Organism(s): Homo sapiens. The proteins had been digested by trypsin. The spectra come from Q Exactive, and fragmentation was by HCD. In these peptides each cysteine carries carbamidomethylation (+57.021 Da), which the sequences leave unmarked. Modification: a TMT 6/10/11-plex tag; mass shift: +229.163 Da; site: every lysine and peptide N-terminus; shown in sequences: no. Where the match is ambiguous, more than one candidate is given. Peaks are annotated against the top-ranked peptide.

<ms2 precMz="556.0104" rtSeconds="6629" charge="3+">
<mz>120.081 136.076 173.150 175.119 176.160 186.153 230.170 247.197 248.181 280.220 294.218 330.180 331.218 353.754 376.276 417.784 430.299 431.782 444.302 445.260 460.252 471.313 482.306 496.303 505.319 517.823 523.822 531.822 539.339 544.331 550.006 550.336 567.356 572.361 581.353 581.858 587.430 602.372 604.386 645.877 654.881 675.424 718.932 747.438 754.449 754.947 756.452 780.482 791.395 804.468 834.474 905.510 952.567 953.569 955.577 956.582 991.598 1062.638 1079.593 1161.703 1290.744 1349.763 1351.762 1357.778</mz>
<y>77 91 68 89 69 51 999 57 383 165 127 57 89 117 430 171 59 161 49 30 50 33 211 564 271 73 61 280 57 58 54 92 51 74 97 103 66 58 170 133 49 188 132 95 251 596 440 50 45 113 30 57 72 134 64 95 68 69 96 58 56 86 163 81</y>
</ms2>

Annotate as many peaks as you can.
376.276	y1
505.319	y2
604.386	y3
675.424	y4
804.468	y5
1079.593	y7
587.430	b1
294.218	b1(2+)
431.782	b3(2+)
991.598	b4
496.303	b4(2+)
1062.638	b5
531.822	b5(2+)
1161.703	b6
581.353	b6(2+)
1290.744	b7
645.877	b7(2+)
550.006	precursor-18(3+)
550.336	precursor-17(3+)
120.081	immonium F
230.170	whole tag
581.858	b6(2+) isotope

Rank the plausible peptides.
KFQEAVEK
ID confidence: 0.99
Runners-up: nothing close

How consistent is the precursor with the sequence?
Using the theoretical m/z of 556.0096, one obtains an error of +1.4 ppm.

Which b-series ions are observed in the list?
b1, b3, b4, b5, b6 and b7.

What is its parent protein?
Endoplasmic reticulum mannosyl-oligosaccharide 1,2-alpha-mannosidase (MAN1B1, Q9UKM7), residues 416 to 423.

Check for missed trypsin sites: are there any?
The missed-cleavage count is 1, with no cut after K1.